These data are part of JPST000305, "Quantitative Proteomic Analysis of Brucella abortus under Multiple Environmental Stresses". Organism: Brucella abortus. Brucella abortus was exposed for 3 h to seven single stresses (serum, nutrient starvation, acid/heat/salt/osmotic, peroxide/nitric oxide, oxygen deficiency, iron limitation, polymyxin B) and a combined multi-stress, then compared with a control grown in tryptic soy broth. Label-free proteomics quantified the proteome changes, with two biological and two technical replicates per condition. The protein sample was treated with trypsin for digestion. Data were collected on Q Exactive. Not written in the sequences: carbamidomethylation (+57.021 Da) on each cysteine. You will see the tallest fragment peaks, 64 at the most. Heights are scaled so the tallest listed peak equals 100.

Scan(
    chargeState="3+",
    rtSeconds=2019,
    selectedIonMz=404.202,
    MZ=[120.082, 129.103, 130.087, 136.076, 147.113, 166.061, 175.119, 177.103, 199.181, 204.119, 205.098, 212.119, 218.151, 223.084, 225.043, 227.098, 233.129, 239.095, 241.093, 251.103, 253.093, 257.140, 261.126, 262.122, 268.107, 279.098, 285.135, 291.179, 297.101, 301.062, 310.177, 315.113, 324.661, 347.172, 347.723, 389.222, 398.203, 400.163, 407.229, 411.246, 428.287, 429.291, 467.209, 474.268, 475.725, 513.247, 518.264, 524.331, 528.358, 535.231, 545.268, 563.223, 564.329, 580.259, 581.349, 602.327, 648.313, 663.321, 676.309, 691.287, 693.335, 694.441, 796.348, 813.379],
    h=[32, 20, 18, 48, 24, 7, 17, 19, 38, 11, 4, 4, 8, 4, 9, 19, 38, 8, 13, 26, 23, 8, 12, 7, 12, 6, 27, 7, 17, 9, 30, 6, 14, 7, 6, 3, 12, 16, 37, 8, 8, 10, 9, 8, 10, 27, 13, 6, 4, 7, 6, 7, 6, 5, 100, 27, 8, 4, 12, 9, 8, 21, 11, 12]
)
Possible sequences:
  LFHDYQPYK | 99%
Share of listed intensity explained: 37%
Taxon: Brucella abortus
Neutral mass: 1209.584 Da
Residues the ladder does not order: L1-F2
Annotation: F immonium = 120.082, y1-H2O+ = 129.103, y1-NH3+ = 130.087, Y immonium = 136.076, y1+ = 147.113, y3++ = 204.119, y2+ = 310.177, y3-H2O+ = 389.222, parent-H2O+++ = 398.203, int(FHD) = 400.163, y3+ = 407.229, y7-NH3++ = 467.209, y7++ = 475.725, b4+ = 513.247, y4-NH3+ = 518.264, int(FHDY) = 563.223, a5+ = 648.313, b5+ = 676.309, y6-NH3+ = 796.348, y6+ = 813.379